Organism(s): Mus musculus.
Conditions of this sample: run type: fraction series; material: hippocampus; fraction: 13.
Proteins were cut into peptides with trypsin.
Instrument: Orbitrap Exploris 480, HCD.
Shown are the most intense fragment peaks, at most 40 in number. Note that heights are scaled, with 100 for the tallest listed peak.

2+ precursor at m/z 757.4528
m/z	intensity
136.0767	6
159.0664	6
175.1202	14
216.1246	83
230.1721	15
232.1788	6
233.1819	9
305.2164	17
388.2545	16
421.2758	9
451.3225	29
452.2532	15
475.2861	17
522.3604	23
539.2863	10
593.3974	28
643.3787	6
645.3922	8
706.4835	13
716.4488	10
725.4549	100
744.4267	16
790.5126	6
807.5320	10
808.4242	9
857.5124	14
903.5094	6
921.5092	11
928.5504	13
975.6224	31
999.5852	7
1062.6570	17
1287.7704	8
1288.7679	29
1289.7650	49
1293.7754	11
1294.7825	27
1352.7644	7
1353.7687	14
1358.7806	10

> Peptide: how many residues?
9 residues.

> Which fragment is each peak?
451.3225	y1
522.3604	y2
593.3974	y3
706.4835	y4
807.5320	y5
975.6224	y7
1062.6570	y8
452.2532	b1
539.2863	b2
808.4242	b5
921.5092	b6
475.2861	b2-CH4SO
643.3787	b4-CH4SO
744.4267	b5-CH4SO
857.5124	b6-CH4SO
928.5504	b7-CH4SO
999.5852	b8-CH4SO
725.4549	parent-CH4SO++
305.2164	whole tag

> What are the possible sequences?
#1 (tmtpro)-M(ox)SPATIAAK(tmtpro) 0.99

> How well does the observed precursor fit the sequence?
+5.2 ppm, based on a calculated m/z of 757.4488.

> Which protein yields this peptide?
Protein MTSS 2 (Mtss2, Q6P9S0), residues 390 to 398.

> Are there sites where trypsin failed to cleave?
Missed sites: 0.

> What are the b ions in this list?
b1, b2, b5 and b6.